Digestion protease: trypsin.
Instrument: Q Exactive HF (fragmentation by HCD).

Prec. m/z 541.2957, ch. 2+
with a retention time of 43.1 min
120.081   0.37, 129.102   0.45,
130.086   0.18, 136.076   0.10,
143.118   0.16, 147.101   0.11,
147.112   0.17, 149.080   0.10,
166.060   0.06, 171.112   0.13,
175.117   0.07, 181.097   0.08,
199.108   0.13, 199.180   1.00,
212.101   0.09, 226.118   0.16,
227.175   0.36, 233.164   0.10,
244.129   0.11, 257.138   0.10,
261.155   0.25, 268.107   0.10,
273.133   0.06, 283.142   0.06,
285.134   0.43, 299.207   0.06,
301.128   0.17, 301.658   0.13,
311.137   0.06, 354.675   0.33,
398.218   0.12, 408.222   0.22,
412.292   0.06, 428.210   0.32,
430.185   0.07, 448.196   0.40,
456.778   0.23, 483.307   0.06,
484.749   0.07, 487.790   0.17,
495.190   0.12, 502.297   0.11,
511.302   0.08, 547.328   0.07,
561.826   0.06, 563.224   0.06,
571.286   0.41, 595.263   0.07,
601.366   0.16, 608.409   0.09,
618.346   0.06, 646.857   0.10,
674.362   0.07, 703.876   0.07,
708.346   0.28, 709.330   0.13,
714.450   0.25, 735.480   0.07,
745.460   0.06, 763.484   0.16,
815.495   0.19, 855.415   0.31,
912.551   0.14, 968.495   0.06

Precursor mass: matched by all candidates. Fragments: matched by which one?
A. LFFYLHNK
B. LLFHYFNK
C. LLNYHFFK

Option B, LLFHYFNK.

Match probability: 99%
Assigned peaks: 120.081: F immonium; 129.102: y1-H2O+; 130.086: y1-NH3+; 136.076: Y immonium; 147.112: y1+; 199.180: a2+; 227.175: b2+; 244.129: y2-NH3+; 257.138: int(FH-CO); 261.155: y2+; 273.133: int(HY-CO); 283.142: int(YF-CO); 285.134: int(FH); 301.128: int(HY); 311.137: int(YF); 354.675: y5++; 398.218: int(LFH); 408.222: y3+; 428.210: y6++; 448.196: int(FHY); 483.307: a4+; 484.749: y7++; 511.302: b4+; 571.286: y4+; 595.263: int(FHYF); 674.362: b5+; 708.346: y5+; 855.415: y6+; 968.495: y7+